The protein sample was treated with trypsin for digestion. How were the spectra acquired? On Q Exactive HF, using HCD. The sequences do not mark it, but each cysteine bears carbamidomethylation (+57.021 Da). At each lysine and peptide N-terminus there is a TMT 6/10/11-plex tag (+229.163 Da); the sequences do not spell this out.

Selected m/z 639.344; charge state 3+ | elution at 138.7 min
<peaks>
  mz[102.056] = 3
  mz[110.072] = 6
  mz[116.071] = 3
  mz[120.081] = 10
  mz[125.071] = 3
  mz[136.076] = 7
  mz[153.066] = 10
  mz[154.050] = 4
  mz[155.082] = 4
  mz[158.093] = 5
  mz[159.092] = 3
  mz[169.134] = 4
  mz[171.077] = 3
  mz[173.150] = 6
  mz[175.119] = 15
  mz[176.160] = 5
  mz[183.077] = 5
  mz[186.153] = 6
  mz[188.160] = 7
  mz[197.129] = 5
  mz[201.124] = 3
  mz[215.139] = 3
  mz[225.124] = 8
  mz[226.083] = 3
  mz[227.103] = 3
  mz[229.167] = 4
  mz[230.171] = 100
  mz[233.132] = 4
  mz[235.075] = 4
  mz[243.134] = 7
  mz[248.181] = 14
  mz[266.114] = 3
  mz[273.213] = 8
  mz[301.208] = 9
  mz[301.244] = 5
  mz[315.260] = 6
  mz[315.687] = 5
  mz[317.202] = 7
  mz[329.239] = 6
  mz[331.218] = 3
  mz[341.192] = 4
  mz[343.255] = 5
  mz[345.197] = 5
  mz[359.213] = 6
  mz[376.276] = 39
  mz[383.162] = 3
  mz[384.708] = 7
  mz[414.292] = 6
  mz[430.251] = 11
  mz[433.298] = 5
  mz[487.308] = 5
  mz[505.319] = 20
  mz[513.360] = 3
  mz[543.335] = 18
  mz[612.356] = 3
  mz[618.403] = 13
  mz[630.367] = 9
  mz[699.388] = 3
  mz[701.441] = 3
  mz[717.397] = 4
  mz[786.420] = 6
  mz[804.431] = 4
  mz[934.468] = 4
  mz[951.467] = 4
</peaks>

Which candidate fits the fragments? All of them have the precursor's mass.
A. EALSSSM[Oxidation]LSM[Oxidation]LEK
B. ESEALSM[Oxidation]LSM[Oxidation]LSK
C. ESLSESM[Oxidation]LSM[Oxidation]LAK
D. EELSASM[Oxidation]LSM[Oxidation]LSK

A
In terms of matched b and y ions, the counts are 10 for A, 2 for B, 2 for C and 2 for D.

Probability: 99%
Marked peaks: {"376.276": "y1", "505.319": "y2", "618.403": "y3", "359.213": "b1", "430.251": "b2", "543.335": "b3", "630.367": "b4", "717.397": "b5", "804.431": "b6", "951.467": "b7", "487.308": "y2-H2O", "701.441": "y4-CH4SO", "612.356": "b4-H2O", "699.388": "b5-H2O", "786.420": "b6-H2O", "331.218": "a1", "102.056": "immonium E", "230.171": "whole tag"}